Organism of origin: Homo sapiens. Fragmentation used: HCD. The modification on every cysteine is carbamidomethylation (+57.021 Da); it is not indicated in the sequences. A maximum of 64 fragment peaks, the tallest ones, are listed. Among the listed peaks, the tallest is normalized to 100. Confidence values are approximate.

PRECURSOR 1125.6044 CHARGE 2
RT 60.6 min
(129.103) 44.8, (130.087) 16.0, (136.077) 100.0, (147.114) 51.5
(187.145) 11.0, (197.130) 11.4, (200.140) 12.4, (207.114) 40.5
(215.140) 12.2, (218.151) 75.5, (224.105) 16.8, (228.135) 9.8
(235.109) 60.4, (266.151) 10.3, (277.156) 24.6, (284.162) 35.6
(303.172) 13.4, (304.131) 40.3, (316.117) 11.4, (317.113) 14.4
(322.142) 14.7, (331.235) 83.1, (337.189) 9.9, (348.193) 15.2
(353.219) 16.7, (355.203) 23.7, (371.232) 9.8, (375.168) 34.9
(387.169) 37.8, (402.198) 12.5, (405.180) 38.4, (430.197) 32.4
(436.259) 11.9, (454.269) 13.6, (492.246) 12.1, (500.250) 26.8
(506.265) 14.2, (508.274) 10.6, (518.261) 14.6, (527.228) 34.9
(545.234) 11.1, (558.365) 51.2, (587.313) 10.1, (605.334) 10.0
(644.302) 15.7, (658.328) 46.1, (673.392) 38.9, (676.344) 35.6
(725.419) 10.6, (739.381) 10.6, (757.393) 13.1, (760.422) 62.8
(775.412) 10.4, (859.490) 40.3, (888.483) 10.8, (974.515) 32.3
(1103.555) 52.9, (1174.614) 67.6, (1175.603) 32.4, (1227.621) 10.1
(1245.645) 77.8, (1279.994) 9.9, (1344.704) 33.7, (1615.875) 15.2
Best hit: YASTIVSALVAAEDVSDNIIAK
How sure: 99%
Close rivals: none
Formula: C99H164N24O35
Calculated mass: 2249.1791 Da
Explained intensity: 68%
Neutral mass: 2249.194 Da
Stretches of unproven order: Y1-A2, T4-V6, S7-L9, N18-I19
Explained peaks: 147.114 = y1, 218.151 = y2, 331.235 = y3, 558.365 = y5, 673.392 = y6, 760.422 = y7, 859.490 = y8, 974.515 = y9, 1103.555 = y10, 1174.614 = y11, 1245.645 = y12, 1344.704 = y13, 1615.875 = y16, 235.109 = b2, 322.142 = b3, 129.103 = y1-H2O, 130.087 = y1-NH3, 200.140 = y2-H2O, 1227.621 = y12-H2O, 304.131 = b3-H2O, 405.180 = b4-H2O, 518.261 = b5-H2O, 775.412 = b8-H2O, 888.483 = b9-H2O, 207.114 = a2, 187.145 = TI-CO internal, 197.130 = TI-H2O internal, 215.140 = TI internal, 228.135 = NI internal, 316.117 = AED internal, 317.113 = SDN internal, 371.232 = IVSA internal, 430.197 = SDNI internal, 136.077 = imm(Y)